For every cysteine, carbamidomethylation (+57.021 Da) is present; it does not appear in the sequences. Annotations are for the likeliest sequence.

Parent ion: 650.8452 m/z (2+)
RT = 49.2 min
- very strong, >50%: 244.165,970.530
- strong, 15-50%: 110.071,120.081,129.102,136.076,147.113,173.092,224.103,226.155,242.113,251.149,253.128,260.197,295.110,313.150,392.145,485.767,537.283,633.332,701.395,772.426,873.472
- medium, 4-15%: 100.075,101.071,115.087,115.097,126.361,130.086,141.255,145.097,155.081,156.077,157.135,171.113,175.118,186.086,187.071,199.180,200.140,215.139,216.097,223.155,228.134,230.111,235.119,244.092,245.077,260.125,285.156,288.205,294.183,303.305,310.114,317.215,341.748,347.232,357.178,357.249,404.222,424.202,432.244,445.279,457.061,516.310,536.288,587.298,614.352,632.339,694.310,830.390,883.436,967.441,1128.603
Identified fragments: 129.102 y1-H2O, 130.086 y1-NH3, 145.097 a2, 147.113 y1, 155.081 b2-H2O, 173.092 b2, 242.113 b3-H2O, 260.125 b3, 260.197 y2, 313.150 b4-H2O, 357.178 int. TSAP, 445.279 y4, 485.767 y10++, 516.310 y5, 701.395 y7, 772.426 y8, 873.472 y9, 970.530 y10, 1128.603 y12
What it could be:
1. ATSAPTANAANALK (0.99)
Chemical formula: C54H93N17O20 | Error: -1.9 ppm | Explained intensity: 39% | Bond coverage: 10 of 13 | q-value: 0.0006 | Measured neutral mass: 1299.676 Da | Specificity: one end was not made by the enzyme | Order not fixed by the main ion series: A1-T2, N8-A9, N11-A12

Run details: Enzyme used for proteolysis: trypsin. Fragmentation technique: HCD.